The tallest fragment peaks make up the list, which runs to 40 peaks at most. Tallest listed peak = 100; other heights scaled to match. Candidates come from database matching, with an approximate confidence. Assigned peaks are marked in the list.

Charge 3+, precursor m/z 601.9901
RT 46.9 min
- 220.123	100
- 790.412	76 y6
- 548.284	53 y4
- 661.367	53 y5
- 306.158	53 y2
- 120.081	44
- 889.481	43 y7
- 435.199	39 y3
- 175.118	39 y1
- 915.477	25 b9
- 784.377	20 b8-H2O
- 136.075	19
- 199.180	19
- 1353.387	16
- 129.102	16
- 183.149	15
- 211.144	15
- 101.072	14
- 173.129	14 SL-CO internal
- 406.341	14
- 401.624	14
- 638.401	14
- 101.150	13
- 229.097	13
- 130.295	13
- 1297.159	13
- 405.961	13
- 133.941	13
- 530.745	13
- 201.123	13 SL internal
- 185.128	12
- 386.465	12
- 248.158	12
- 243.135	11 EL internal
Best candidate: EKGLTGESLVELLEMR [90%]
Formula: C77H134N20O27S
Error: +2.0 ppm
Bond coverage: 7 of 15
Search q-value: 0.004

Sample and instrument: Experimental condition: organism: Homo sapiens; material: ancient dental calculus; protein fraction: insoluble (GuHCl). Cleavage enzyme: trypsin.